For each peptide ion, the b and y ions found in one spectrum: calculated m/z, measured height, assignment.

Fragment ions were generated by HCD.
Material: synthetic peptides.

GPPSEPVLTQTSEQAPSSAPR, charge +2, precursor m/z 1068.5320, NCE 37
'155.08','100' = b(2)
'175.12','9' = y(1)
'252.13','23' = b(3)
'272.17','22' = y(2)
'339.17','16' = b(4)
'343.21','13' = y(3)
'430.24','8' = y(4)
'468.21','35' = b(5)
'517.27','5' = y(5)
'565.26','2' = b(6)
'614.33','62' = y(6)
'664.33','6' = b(7)
'685.36','25' = y(7)
'777.41','6' = b(8)
'813.42','25' = y(8)
'834.93','2' = y(16) 2+
'942.46','11' = y(9)
'1029.50','34' = y(10)
'1040.02','4' = y(20) 2+
'1130.54','42' = y(11)
'1258.60','31' = y(12)
'1359.65','61' = y(13)
'1472.73','35' = y(14)
'1571.80','9' = y(15)
'1668.86','81' = y(16)
'1797.90','7' = y(17)
'1884.93','6' = y(18)
'1981.98','15' = y(19)

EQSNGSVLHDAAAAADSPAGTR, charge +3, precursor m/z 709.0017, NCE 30
'175.12','15' = y(1)
'251.14','17' = y(5) 2+
'258.11','25' = b(2)
'345.14','20' = b(3)
'404.23','7' = y(4)
'501.28','70' = y(5)
'588.31','94' = y(6)
'605.28','12' = b(12) 2+
'640.80','13' = b(13) 2+
'655.81','28' = y(14) 2+
'703.34','100' = y(7)
'712.35','14' = y(15) 2+
'774.37','91' = y(8)
'833.91','11' = y(18) 2+
'845.41','74' = y(9)
'890.93','55' = y(19) 2+
'916.45','44' = y(10)
'934.45','42' = y(20) 2+
'987.49','20' = y(11)
'1058.52','12' = y(12)
'1173.55','13' = y(13)

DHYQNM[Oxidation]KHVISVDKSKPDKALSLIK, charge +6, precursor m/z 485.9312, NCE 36
'127.05','1' = b(2) 2+
'147.11','94' = y(1)
'187.14','3' = y(3) 2+
'253.09','100' = b(2)
'260.20','39' = y(2)
'287.20','2' = y(5) 2+
'328.87','5' = y(9) 3+
'357.49','7' = b(8) 3+
'373.28','9' = y(3)
'386.77','4' = y(7) 2+
'390.51','1' = b(9) 3+
'416.16','20' = b(3)
'443.28','3' = y(12) 3+
'444.28','3' = y(8) 2+
'460.31','34' = y(4)
'481.62','5' = y(13) 3+
'492.81','18' = y(9) 2+
'514.65','5' = y(14) 3+
'535.73','17' = b(8) 2+
'543.66','20' = y(15) 3+
'544.22','4' = b(4)
'573.40','14' = y(5)
'581.35','3' = y(16) 3+
'585.26','14' = b(9) 2+
'600.37','15' = y(11) 2+
'644.43','9' = y(6)
'658.26','3' = b(5)
'664.42','6' = y(12) 2+
'721.93','9' = y(13) 2+
'772.53','3' = y(7)
'814.98','5' = y(15) 2+
'887.56','2' = y(8)
'933.39','3' = b(7)
'984.61','5' = y(9)

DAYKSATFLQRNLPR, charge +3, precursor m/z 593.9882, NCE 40
'175.12','14' = y(1)
'187.07','10' = b(2)
'272.17','16' = y(2)
'328.20','1' = y(5) 2+
'350.13','1' = b(3)
'385.26','5' = y(3)
'392.23','2' = y(6) 2+
'448.77','3' = y(7) 2+
'478.23','1' = b(4)
'499.30','8' = y(4)
'522.31','5' = y(8) 2+
'565.26','1' = b(5)
'572.83','9' = y(9) 2+
'608.35','21' = y(10) 2+
'636.30','1' = b(6)
'651.87','100' = y(11) 2+
'655.40','1' = y(5)
'715.91','38' = y(12) 2+
'783.46','1' = y(6)
'797.45','10' = y(13) 2+
'896.54','1' = y(7)
'1043.61','1' = y(8)
'1144.66','1' = y(9)

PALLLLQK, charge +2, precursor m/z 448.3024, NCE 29
'147.11','28' = y(1)
'169.10','98' = b(2)
'275.17','23' = y(2)
'282.18','47' = b(3)
'364.26','2' = y(6) 2+
'388.26','23' = y(3)
'395.27','27' = b(4)
'501.34','32' = y(4)
'508.35','32' = b(5)
'614.42','53' = y(5)
'621.43','13' = b(6)
'727.51','100' = y(6)
'749.49','3' = b(7)
'798.54','87' = y(7)

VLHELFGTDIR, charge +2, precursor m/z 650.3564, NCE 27
'175.12','4' = y(1)
'213.16','2' = b(2)
'288.20','55' = y(2)
'350.22','25' = b(3)
'403.23','2' = y(3)
'479.26','18' = b(4)
'504.28','1' = y(4)
'544.28','100' = y(9) 2+
'561.30','15' = y(5)
'592.35','15' = b(5)
'600.82','15' = y(10) 2+
'708.37','27' = y(6)
'739.41','8' = b(6)
'796.44','2' = b(7)
'821.45','30' = y(7)
'897.48','2' = b(8)
'950.49','36' = y(8)
'1012.51','15' = b(9)
'1087.55','13' = y(9)
'1125.59','1' = b(10)

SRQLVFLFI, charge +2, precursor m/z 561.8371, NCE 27
'132.10','12' = y(1)
'279.17','54' = y(2)
'366.21','13' = b(6) 2+
'422.76','10' = b(7) 2+
'584.35','23' = b(5)
'731.42','52' = b(6)
'844.50','100' = b(7)
'991.57','30' = b(8)

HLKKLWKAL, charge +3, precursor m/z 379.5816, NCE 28
'132.10','91' = y(1)
'203.14','10' = y(2)
'251.15','100' = b(2)
'254.17','46' = b(4) 2+
'310.72','39' = b(5) 2+
'315.70','8' = y(5) 2+
'331.23','35' = y(3)
'379.75','20' = y(6) 2+
'403.76','13' = b(6) 2+
'443.80','9' = y(7) 2+
'467.80','56' = b(7) 2+
'500.34','22' = y(8) 2+
'503.32','37' = b(8) 2+
'507.34','10' = b(4)
'517.31','25' = y(4)
'630.40','11' = y(5)
'758.49','8' = y(6)
'806.50','12' = b(6)
'886.59','7' = y(7)